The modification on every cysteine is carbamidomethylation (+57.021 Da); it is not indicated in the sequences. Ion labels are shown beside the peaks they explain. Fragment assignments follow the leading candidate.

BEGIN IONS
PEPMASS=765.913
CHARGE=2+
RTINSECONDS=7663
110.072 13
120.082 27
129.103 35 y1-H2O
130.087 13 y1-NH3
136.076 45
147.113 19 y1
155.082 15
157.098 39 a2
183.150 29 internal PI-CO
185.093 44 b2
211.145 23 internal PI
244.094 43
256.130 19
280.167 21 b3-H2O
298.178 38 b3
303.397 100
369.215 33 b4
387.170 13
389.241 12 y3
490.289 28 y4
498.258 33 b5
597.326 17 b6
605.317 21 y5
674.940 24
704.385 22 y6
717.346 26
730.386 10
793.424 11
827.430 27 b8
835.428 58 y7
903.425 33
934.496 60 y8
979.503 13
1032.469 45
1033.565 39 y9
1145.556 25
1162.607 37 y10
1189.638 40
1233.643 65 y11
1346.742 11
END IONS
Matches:
* SPIAEVVMVDTLEK: 99%
Chemical formula: C67H115N15O23S
Theoretical neutral mass: 1529.8011 Da
Intensity explained: 58%
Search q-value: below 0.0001
Source protein: Low molecular weight phosphotyrosine protein phosphatase 1 (primo-1, P82890)
Residues: 16-29
Measured neutral mass: 1529.811 Da
Residues whose order the peaks leave open: S1-P2, L12-E13

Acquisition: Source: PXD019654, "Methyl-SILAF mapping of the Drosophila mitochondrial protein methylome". Origin (species): Drosophila melanogaster. Proteins were subjected to digestion with trypsin. For these spectra the fragmentation method was HCD.